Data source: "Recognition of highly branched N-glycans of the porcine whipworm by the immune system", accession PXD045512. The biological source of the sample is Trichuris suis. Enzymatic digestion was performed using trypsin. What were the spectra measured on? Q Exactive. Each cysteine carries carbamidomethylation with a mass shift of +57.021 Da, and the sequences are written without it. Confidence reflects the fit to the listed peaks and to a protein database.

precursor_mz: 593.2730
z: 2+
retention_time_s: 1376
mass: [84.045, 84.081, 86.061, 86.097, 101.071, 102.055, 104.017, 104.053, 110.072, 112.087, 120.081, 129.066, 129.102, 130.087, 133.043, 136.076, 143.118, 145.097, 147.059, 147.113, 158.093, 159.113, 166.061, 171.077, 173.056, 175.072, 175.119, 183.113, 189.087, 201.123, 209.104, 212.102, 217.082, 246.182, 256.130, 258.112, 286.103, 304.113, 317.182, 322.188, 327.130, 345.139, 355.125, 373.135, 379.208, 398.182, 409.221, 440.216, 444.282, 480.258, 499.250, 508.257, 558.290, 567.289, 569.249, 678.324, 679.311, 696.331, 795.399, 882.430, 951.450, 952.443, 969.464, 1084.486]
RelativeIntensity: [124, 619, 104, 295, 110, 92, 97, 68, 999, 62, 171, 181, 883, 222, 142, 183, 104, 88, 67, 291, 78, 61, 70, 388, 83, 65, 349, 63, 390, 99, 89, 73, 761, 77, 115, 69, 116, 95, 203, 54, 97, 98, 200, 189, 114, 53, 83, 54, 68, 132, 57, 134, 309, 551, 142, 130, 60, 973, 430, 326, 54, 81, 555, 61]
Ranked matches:
  TDSSVESTGFR: high
Calculated monoisotopic mass: 1184.5309 Da
Mass error: +0.4 ppm
Backbone bonds with an ion: 10 of 10
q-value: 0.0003
Source protein: EGF-like domain protein (M514_18321, A0A085NJ03)
Protein positions: 1510-1520
Protein's organism: Trichuris suis
Interpreted peaks:
immonium E-H2O: 84.045
immonium E: 102.055
immonium R-NH3: 112.087
immonium F: 120.081
y_1-NH3: 158.093
internal-SS: 175.072
y_1: 175.119
a_2: 189.087
b_2: 217.082
b_3-H2O: 286.103
b_3: 304.113
y_2: 322.188
b_4-H2O: 373.135
y_3: 379.208
y_4: 480.258
y_5: 567.289
y_6-H2O: 678.324
y_6-NH3: 679.311
y_6: 696.331
y_7: 795.399
y_8: 882.430
y_9-H2O: 951.450
y_9-NH3: 952.443
y_9: 969.464
y_10: 1084.486